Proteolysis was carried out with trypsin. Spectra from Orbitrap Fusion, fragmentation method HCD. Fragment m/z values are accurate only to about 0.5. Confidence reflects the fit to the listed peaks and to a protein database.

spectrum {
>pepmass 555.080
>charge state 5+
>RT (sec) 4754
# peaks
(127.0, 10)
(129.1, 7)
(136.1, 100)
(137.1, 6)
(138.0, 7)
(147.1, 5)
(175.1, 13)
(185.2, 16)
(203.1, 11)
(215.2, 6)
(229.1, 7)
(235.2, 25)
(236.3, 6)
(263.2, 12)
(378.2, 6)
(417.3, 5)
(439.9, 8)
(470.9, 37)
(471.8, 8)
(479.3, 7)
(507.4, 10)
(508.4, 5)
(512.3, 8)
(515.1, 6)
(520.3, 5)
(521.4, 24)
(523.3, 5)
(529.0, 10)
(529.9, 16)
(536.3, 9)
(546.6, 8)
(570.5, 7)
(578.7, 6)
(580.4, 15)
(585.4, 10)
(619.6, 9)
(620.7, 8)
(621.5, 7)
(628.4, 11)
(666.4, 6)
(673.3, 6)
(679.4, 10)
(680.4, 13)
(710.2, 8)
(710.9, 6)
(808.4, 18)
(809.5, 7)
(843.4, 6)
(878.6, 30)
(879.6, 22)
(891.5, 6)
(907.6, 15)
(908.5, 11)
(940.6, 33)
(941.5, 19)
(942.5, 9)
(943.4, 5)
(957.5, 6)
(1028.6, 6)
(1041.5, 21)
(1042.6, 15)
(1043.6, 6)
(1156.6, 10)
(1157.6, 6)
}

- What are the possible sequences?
  IVGIHTEGAYQAIYVDTPGLHMEEK, 0.99

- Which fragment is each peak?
  136.1 (immonium Y), 470.9 (y(8)^2), 940.6 (y(8)), 878.6 (b(9)), 521.4 (b(10)^2 or y(9)^2), 879.6 (b(9) 13C), 941.5 (y(8) 13C), 808.4 (b(15)^2), 185.2 (a(2)), 907.6 (b(17)-H2O^2), 628.4 (y(11)^2), 203.1 (y(3)^2), 585.4 (b(11)^2), 1156.6 (y(10)), 536.3 (y(4)), 439.9 (b(9)^2), 710.2 (y(12)^2), 129.1 (y(1)-H2O), 673.3 (y(5)), 843.4 (y(7)), 1157.6 (y(10) 13C), 147.1 (y(1)), 520.3 (b(5))